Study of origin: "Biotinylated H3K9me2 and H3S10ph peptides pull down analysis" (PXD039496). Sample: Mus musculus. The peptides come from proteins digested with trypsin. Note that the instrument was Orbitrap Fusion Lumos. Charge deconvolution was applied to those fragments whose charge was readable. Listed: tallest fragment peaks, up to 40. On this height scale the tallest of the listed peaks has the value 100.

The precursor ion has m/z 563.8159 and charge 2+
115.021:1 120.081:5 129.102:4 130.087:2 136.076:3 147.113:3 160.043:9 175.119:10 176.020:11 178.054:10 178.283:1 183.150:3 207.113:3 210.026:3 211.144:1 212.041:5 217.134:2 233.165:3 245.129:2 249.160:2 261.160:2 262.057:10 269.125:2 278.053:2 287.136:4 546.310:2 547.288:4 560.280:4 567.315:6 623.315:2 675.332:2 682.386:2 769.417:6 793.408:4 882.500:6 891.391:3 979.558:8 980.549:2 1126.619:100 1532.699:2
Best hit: FPLSHVDALK
Estimated confidence: high
Could also be: none close
Molecular formula: C53H83N13O14 | Monoisotopic mass: 1125.6182 Da | Mass error: -0.9 ppm | Share of listed intensity explained: 55% | Cleavages seen: 5 of 9 | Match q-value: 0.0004 | Source protein: Ribosomal oxygenase 2 (Riox2, Q8CD15) | Neutral mass: 1125.617 Da | Order not fixed by the main ion series: H5-L9
Fragment annotation: precursor at 1126.619, y_9 at 979.558, y_7 at 769.417, y_8 at 882.500, imm. F at 120.081, y_1-H2O at 129.102, y_1 at 147.113, b_2 at 245.129, y_6 at 682.386, a_2 at 217.134, y_1-NH3 at 130.087